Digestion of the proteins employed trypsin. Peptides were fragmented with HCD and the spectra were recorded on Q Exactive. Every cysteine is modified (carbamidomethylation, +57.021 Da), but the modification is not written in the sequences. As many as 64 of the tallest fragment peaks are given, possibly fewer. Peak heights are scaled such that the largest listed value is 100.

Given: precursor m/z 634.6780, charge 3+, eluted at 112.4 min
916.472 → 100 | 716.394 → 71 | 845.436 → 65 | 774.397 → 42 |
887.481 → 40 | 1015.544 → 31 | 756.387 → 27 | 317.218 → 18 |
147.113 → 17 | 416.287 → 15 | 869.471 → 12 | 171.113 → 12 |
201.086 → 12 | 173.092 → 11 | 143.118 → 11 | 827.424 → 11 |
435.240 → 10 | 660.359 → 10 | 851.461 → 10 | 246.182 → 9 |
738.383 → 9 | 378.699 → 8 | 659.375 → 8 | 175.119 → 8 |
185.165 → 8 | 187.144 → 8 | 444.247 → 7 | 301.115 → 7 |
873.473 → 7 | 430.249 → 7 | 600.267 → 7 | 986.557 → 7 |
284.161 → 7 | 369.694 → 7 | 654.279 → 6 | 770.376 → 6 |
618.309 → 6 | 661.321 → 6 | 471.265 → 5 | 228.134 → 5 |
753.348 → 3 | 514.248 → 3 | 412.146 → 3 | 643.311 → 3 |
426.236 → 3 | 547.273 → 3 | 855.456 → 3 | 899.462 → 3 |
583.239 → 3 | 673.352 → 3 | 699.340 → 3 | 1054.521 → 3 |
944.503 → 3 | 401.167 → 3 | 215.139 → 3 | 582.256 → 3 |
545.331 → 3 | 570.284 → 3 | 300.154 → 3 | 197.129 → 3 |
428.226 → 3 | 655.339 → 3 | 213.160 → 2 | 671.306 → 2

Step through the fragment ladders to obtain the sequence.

The 3+ precursor at m/z 634.6780 corresponds to a neutral mass of 1901.012 Da.

y ions, from the C-terminus, starting at water plus a proton (19.018):
y1 147.113: +128.095 = K
y2 246.182: +99.069 = V
y3 317.218: +71.036 = A
y4 416.287: +99.069 = V
y5 545.331: +129.044 = E
y6 659.375: +114.044 = N
y7 716.394: +57.019 = G
y8 845.436: +129.042 = E
y9 916.472: +71.036 = A
y10 1015.544: +99.072 = V
Intact peptide (MH+) less the final y ion: 886.48 = a gap, left open

b series, read from the N-terminus, starting from a proton (1.007):
b2 228.134: +227.127 = perhaps A + R, or L/I + N, or Q + V (order unknown)
b ion 673.352: +445.218 = a gap, left open
b ion 774.397: +101.045 = T
b ion 887.481: +113.084 = L/I
b ion 986.557: +99.076 = V

Result: <227.127><445.218>TLVAEGNEVAVK, incomplete where a mass is shown. Each L may be isoleucine.

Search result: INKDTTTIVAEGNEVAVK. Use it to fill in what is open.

The gap of 227.127 is IN, calculated 227.127.
The gap of 445.218 is KDTT, calculated 445.217.
The whole peptide comes to 1901.011 Da, against 1901.012 measured.

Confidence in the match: 0.99
Ions assigned:
916.472,y9
716.394,y7
845.436,y8
774.397,b7
887.481,b8
1015.544,y10
756.387,b7-H2O
317.218,y3
147.113,y1
416.287,y4
869.471,b8-H2O
171.113,int VA
201.086,int AE
173.092,int AE-CO
143.118,int VA-CO
827.424,y8-H2O
435.240,b8-H2O 2+
246.182,y2
378.699,b7-H2O 2+
659.375,y6
185.165,int IV-CO
187.144,int TI-CO
444.247,b8 2+
301.115,int EGN
986.557,b9
228.134,b2
899.462,y9-NH3
673.352,b6
215.139,int TI
545.331,y5
300.154,int VAE
197.129,int TI-H2O
655.339,b6-H2O
213.160,int IV